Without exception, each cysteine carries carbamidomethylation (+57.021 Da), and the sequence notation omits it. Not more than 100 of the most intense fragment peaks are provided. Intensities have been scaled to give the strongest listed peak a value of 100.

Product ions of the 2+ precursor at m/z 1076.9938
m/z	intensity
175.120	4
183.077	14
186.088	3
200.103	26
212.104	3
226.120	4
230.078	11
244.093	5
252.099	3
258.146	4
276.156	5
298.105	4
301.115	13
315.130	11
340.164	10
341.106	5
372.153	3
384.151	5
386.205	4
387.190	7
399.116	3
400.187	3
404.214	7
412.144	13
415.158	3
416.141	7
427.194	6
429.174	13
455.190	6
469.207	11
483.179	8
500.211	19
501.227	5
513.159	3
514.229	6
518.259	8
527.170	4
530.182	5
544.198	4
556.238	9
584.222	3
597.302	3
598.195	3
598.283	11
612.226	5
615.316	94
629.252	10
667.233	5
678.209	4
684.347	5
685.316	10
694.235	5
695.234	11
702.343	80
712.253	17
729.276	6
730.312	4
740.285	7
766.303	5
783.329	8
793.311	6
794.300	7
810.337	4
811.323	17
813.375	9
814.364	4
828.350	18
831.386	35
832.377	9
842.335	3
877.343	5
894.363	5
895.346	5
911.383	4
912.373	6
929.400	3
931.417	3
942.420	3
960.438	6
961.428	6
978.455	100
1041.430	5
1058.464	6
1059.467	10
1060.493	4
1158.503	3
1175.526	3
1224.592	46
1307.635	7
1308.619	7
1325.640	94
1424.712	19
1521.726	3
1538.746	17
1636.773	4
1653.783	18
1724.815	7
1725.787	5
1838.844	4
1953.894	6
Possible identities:
1. AQDNADNVTFVFESPNQEK [secure, 99%]
Modifications: none; Molecular formula: C92H137N25O35; Precursor error: +1.0 ppm; Share of listed intensity explained: 81%; Bonds covered: 15 of 18; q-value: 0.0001; Measured neutral mass: 2151.973 Da; Stretches of unproven order: A1-Q2, F10-V11, E18-K19
What each peak is: 978.455 y8, 1325.640 y11, 615.316 y5, 702.343 y6, 1224.592 y10, 831.386 y7, 200.103 b2, 500.211 b5, 1424.712 y12, 828.350 b8, 1653.783 y14, 1538.746 y13, 811.323 b8-NH3, 712.253 b7-NH3, 183.077 b2-NH3, 301.115 int DNA, 429.174 b4, 412.144 b4-NH3, 230.078 int DN, 315.130 b3, 598.283 y5-NH3, 469.207 int PNQE, 340.164 int PNQ, 685.316 y6-NH3, 813.375 y7-H2O, 518.259 y4, 483.179 b5-NH3, 1724.815 y15, 387.190 y3-NH3, 1307.635 y11-H2O, 416.141 int DNAD, 1308.619 y11-NH3, 404.214 y3, 960.438 y8-H2O, 961.428 y8-NH3, 729.276 b7, 912.373 b9-NH3, 1953.894 y17, 1058.464 b10-H2O, 427.194 int SPNQ, 501.227 y4-NH3, 244.093 int QD, 276.156 y2, 1060.493 y9-NH3, 258.146 y2-H2O, 814.364 y7-NH3, 386.205 y3-H2O, 298.105 b3-NH3, 810.337 b8-H2O, 911.383 b9-H2O, 1838.844 y16, 1521.726 y13-NH3, 1175.526 b11, 186.088 int NA, 1158.503 b11-NH3, 212.104 int PN, 400.187 int ADNV, 597.302 y5-H2O, 415.158 int NADN, 372.153 int NQE, 929.400 b9

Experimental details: This one is from Bombyx mori. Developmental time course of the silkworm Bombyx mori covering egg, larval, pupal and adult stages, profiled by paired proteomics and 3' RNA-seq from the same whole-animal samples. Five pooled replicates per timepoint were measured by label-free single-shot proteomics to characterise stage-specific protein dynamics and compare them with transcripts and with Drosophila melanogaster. Conditions of this sample: material: whole animal; time: egg, freshly laid (white); stage: egg. Digestion: trypsin. Instrument used: Orbitrap Exploris 480. Fragmentation used: HCD.